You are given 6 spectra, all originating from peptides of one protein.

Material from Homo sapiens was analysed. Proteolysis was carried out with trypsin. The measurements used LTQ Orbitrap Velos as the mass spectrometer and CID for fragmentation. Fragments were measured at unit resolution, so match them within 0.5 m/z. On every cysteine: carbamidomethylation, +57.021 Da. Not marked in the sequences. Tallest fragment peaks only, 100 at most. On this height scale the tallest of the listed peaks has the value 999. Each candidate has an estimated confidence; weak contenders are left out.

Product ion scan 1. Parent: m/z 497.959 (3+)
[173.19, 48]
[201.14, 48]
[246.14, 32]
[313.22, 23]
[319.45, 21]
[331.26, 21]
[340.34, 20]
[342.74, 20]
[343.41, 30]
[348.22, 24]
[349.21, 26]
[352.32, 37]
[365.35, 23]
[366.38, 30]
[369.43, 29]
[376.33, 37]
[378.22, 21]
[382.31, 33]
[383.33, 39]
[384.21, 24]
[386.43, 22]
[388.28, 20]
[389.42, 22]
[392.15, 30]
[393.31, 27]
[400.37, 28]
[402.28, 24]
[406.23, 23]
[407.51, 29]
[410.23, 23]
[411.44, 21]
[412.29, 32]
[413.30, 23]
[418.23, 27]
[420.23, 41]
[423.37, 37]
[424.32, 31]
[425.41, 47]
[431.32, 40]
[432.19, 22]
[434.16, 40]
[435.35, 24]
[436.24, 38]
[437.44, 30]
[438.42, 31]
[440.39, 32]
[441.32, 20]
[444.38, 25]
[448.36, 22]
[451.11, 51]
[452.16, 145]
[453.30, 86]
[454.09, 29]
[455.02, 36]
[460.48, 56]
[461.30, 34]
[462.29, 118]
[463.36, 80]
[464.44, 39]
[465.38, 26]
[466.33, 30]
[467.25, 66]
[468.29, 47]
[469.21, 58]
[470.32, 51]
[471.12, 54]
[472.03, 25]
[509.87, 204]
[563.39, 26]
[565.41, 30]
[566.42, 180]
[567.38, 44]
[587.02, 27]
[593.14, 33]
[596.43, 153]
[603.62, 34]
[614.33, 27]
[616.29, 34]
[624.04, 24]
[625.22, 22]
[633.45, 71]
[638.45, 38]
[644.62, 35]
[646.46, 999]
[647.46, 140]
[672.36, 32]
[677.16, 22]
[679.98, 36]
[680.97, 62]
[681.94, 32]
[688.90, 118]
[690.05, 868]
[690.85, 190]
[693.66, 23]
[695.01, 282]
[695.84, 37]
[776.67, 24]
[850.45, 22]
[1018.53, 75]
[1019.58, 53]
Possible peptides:
1) LSCLPAFK[Label:13C(6)15N(2)]DLIAK[Label:13C(6)15N(2)], probability 99%
Annotated peaks:
* 201.14 = b2
* 452.16 = y4
* 509.87 = y9 2+
* 566.42 = y10 2+
* 646.46 = y11 2+
* 690.05 = y12 2+
* 850.45 = y7
* 1018.53 = y9
* 1019.58 = y9 M+1

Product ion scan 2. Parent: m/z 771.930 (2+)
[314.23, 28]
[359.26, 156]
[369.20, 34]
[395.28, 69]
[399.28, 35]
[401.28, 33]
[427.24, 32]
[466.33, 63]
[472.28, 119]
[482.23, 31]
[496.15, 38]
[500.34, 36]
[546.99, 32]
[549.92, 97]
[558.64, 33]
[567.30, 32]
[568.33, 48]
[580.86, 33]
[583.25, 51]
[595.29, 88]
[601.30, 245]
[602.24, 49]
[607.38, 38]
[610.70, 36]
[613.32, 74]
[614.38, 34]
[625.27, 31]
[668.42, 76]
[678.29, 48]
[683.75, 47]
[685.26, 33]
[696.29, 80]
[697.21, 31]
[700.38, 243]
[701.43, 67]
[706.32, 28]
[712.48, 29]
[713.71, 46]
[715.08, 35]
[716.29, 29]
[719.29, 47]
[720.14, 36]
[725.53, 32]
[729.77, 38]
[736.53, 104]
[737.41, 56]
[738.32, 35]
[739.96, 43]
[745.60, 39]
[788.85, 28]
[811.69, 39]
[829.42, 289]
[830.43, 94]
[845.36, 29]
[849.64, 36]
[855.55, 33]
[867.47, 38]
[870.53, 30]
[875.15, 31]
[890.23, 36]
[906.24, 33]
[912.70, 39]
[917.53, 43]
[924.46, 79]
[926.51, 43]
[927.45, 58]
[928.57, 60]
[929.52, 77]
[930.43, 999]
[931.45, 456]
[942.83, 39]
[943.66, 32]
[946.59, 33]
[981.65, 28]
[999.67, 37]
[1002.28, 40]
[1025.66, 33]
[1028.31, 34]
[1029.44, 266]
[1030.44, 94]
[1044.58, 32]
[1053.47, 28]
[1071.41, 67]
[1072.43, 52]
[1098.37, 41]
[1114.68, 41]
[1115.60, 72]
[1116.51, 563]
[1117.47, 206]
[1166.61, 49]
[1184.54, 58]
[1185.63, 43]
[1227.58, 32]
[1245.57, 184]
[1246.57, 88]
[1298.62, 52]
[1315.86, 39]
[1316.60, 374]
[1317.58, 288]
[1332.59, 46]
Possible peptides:
1) LLAESVTEVEIFGK[Label:13C(6)15N(2)], probability 99%
Annotated peaks:
* 359.26 = y3
* 399.28 = a4
* 427.24 = b4
* 472.28 = y4
* 496.15 = b5-H2O
* 549.92 = y10-H2O 2+
* 583.25 = y5-H2O
* 595.29 = b6-H2O
* 601.30 = y5
* 602.24 = y5 M+1
* 613.32 = b6
* 614.38 = b6 M+1
* 696.29 = b7-H2O
* 697.21 = b7-H2O M+1
* 700.38 = y6
* 701.43 = y6 M+1
* 829.42 = y7
* 830.43 = y7 M+1
* 924.46 = b9-H2O
* 930.43 = y8
* 931.45 = y8 M+1
* 1029.44 = y9
* 1030.44 = y9 M+1
* 1053.47 = b10-H2O
* 1116.51 = y10
* 1117.47 = y10 M+1
* 1166.61 = b11-H2O
* 1184.54 = b11
* 1185.63 = b11 M+1
* 1227.58 = y11-H2O
* 1245.57 = y11
* 1246.57 = y11 M+1
* 1298.62 = y12-H2O
* 1316.60 = y12
* 1317.58 = y12 M+1

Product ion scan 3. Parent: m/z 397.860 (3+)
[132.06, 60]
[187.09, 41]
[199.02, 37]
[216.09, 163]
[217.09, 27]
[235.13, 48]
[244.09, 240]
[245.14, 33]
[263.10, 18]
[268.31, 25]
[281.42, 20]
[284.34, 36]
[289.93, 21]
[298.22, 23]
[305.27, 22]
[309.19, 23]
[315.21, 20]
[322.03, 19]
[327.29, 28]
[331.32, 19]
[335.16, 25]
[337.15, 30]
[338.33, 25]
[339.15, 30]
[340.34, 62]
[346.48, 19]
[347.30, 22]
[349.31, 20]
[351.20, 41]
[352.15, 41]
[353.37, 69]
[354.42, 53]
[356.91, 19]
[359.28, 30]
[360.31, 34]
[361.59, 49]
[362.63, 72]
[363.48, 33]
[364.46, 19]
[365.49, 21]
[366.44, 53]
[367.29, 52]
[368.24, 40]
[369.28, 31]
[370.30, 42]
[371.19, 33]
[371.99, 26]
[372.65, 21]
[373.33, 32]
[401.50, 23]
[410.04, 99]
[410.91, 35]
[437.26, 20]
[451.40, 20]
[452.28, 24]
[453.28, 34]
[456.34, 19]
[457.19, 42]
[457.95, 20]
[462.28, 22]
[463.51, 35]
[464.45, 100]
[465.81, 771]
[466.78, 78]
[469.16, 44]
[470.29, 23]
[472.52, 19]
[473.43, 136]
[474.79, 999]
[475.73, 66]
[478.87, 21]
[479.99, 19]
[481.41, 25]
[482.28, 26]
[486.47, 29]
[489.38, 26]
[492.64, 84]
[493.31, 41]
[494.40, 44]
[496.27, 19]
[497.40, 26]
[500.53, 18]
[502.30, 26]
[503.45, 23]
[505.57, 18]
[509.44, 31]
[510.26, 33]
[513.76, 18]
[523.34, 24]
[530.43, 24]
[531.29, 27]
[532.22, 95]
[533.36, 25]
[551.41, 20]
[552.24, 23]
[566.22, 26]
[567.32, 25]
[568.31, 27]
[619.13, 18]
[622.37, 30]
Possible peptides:
1) GWENHVEGQK[Label:13C(6)15N(2)], probability 99%
Annotated peaks:
* 216.09 = a2
* 244.09 = b2
* 410.04 = y7 2+
* 465.81 = y8-H2O 2+
* 474.79 = y8 2+

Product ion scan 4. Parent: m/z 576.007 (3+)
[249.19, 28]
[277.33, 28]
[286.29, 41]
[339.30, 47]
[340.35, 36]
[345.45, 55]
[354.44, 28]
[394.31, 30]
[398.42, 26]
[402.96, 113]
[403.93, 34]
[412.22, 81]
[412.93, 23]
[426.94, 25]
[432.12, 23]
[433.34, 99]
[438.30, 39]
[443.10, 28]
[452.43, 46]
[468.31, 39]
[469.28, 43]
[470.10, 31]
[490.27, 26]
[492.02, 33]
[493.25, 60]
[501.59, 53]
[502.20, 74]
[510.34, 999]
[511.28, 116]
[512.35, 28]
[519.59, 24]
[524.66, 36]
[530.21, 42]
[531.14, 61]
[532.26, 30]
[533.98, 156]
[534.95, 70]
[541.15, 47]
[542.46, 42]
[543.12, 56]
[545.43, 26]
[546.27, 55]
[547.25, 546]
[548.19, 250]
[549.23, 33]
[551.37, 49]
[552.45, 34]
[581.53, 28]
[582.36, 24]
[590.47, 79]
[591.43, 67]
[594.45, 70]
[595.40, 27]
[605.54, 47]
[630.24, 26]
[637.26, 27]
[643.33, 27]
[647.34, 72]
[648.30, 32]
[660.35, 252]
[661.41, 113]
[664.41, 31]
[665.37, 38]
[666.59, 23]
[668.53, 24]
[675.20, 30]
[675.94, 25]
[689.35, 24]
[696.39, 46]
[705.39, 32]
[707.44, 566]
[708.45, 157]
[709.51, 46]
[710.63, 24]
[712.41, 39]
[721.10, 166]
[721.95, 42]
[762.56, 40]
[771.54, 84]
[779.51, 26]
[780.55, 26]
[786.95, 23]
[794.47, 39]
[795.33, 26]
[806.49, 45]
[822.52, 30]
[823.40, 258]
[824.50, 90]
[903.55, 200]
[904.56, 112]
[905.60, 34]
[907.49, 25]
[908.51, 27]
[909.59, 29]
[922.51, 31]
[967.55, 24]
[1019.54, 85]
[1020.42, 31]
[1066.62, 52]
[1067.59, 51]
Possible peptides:
1) K[Label:13C(6)15N(2)]ASVVTLPVYLNFTR[Label:13C(6)15N(4)], probability 99%
Annotated peaks:
* 402.96 = b8 2+
* 412.22 = y6 2+
* 433.34 = y3
* 493.25 = b5
* 510.34 = y8 2+
* 533.98 = b10 2+
* 547.25 = y4
* 548.19 = y4 M+1
* 594.45 = b6
* 595.40 = b6 M+1
* 660.35 = y5
* 661.41 = y5 M+1
* 707.44 = b7
* 708.45 = b7 M+1
* 721.10 = b13 2+
* 771.54 = b14 2+
* 823.40 = y6
* 824.50 = y6 M+1
* 903.55 = b9
* 904.56 = b9 M+1
* 922.51 = y7
* 1019.54 = y8
* 1020.42 = y8 M+1
* 1066.62 = b10

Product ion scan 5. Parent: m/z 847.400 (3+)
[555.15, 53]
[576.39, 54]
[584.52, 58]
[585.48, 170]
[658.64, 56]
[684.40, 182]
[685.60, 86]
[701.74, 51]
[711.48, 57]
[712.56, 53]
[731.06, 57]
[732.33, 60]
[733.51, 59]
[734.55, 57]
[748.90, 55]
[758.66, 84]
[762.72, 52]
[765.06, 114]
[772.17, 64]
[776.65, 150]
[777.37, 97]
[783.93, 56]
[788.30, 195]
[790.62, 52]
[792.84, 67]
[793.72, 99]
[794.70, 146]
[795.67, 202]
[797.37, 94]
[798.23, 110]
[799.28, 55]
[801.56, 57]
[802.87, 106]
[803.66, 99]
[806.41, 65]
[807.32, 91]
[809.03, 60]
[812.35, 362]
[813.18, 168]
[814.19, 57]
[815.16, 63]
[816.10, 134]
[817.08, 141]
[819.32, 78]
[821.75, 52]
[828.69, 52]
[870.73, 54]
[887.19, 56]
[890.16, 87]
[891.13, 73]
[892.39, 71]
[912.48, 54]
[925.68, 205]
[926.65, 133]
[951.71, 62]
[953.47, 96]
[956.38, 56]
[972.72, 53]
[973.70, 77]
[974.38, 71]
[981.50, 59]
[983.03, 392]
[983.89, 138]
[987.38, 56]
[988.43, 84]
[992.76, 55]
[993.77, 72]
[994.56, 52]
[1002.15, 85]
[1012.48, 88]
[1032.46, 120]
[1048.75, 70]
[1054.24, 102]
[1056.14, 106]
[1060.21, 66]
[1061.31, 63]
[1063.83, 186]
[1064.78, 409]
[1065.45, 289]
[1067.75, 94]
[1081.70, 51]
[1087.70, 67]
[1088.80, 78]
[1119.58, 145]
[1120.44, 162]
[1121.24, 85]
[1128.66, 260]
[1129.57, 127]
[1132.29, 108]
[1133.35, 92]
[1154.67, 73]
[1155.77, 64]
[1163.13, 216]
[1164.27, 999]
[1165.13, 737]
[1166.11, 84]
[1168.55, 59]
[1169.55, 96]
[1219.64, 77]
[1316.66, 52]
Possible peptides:
1) NVAQYNANHPDFPM[Oxidation]QIEQLER[Label:13C(6)15N(4)], probability 99%
Annotated peaks:
* 576.39 = b5
* 585.48 = y9 2+
* 684.40 = y5
* 765.06 = y12 2+
* 776.65 = y19 3+
* 797.37 = y6
* 983.03 = y16 2+
* 1012.48 = b9
* 1064.78 = y17 2+
* 1128.66 = y18 2+
* 1164.27 = y19 2+
* 1169.55 = y9
* 1316.66 = y10

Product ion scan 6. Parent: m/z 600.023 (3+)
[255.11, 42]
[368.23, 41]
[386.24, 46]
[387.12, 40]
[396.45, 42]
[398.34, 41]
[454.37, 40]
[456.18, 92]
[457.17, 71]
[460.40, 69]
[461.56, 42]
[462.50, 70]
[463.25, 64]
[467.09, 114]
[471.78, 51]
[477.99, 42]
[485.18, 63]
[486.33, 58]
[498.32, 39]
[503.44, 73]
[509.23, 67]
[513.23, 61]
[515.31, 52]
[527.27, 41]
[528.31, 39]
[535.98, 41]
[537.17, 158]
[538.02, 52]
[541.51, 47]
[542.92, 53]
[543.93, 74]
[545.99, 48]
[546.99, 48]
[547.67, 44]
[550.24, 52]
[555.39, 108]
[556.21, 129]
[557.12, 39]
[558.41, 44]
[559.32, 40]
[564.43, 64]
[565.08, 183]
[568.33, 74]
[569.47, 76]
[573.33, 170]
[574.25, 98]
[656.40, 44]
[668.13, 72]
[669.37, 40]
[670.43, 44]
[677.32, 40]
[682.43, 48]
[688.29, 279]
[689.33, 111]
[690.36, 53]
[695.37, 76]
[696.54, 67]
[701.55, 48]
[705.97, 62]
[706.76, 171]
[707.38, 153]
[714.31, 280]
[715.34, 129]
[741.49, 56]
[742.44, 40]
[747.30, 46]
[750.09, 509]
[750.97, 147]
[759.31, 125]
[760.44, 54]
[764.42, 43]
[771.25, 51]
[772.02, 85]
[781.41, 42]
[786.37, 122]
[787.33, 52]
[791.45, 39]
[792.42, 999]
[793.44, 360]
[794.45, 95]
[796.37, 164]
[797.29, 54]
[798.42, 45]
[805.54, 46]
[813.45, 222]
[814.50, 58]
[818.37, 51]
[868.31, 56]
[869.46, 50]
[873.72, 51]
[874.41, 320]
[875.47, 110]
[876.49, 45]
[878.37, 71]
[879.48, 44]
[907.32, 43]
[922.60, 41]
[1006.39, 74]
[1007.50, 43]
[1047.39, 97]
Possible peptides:
1) R[Label:13C(6)]TPVIDADK[Label:2H(4)]PVSSQLR[Label:13C(6)], probability 99%
Annotated peaks:
* 509.23 = y4
* 555.39 = b5-H2O
* 556.21 = y10 2+ or b5-NH3
* 573.33 = b5
* 677.32 = y6-H2O
* 688.29 = b6
* 689.33 = b6 M+1
* 695.37 = y6
* 759.31 = b7
* 760.44 = b7 M+1
* 792.42 = y7
* 793.44 = y7 M+1
* 874.41 = b8
* 875.47 = b8 M+1

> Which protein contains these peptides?
Cytoplasmic dynein 1 heavy chain 1 (DYNC1H1, Q14204).